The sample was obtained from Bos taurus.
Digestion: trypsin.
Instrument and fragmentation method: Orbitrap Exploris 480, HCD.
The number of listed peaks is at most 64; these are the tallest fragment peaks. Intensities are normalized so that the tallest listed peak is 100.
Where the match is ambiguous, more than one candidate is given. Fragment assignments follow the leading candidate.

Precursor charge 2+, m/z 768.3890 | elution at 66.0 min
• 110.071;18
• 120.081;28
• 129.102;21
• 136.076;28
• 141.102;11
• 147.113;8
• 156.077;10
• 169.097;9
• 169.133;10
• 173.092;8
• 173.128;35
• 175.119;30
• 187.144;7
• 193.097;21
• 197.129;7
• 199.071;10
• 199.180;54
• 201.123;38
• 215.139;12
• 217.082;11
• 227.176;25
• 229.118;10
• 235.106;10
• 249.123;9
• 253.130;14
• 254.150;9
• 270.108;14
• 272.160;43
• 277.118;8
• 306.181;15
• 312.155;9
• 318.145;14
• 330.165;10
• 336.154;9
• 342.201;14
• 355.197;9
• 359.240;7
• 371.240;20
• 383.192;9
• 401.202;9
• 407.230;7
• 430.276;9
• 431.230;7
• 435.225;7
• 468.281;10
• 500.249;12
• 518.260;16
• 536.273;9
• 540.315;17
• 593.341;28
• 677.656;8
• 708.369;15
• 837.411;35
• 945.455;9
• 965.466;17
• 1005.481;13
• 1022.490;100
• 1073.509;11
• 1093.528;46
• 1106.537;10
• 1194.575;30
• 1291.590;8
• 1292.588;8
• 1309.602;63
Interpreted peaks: 136.076 -> imm. Y, 173.092 -> TA internal, 175.119 -> y1, 199.071 -> DT-H2O internal, 199.180 -> a2, 201.123 -> LD-CO internal, 217.082 -> DT internal, 227.176 -> b2, 229.118 -> LD internal, 235.106 -> YA internal, 312.155 -> LDT-H2O internal, 330.165 -> LDT internal, 342.201 -> b3, 359.240 -> y3, 401.202 -> LDTA internal, 430.276 -> y4, 593.341 -> y5, 708.369 -> y6, 837.411 -> y7, 965.466 -> y8, 1022.490 -> y9, 1093.528 -> y10, 1194.575 -> y11, 1291.590 -> y12-H2O, 1292.588 -> y12-H2O 13C, 1309.602 -> y12
Leading candidate: ILDTAGQEDYAAIR
Match confidence: confident
Molecular formula: C66H106N18O24
Monoisotopic mass: 1534.7627 Da
Error: +0.5 ppm
Bonds covered: 11 of 13